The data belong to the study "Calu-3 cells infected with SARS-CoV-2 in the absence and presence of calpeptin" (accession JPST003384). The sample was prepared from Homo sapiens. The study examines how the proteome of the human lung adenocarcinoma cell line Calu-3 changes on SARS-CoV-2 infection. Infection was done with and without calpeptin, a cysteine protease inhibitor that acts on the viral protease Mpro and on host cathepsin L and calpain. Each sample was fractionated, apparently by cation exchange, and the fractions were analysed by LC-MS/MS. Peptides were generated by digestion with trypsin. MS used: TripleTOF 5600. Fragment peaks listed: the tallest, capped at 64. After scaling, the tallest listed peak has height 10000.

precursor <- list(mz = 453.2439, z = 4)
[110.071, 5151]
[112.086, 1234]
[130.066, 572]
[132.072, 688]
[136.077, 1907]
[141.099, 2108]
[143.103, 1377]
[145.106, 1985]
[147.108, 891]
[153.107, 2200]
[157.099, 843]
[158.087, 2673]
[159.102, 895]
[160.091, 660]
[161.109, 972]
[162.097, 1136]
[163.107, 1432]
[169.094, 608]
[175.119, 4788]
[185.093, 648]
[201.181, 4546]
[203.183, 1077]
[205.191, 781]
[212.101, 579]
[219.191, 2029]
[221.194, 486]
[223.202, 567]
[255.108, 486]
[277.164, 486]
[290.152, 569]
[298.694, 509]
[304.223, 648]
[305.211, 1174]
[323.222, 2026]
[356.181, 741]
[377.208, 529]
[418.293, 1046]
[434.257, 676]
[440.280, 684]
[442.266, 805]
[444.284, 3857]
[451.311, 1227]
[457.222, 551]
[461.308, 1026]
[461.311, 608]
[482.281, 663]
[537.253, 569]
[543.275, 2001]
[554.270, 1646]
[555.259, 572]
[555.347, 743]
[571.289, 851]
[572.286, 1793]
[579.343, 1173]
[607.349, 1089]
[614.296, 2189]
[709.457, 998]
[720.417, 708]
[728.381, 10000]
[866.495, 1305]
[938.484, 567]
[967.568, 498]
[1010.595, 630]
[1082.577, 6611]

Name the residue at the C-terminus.
R = arginine.

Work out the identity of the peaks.
112.086 is immonium R-NH3, 136.077 is immonium Y, 175.119 is y1, 305.211 is cleaved tag, 356.181 is y6-NH3++, 461.311 is b1, 537.253 is y9++, 554.270 is PANRD internal, 607.349 is b2-NH3, 614.296 is y5-NH3, 728.381 is y6, 1082.577 is b6

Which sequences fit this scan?
[iTRAQ8plex]-RYIETDPANRDR
Certainty: secure

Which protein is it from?
Gelsolin (GSN, P06396), residues 729 to 740 (other genes whose proteins hold it: 1).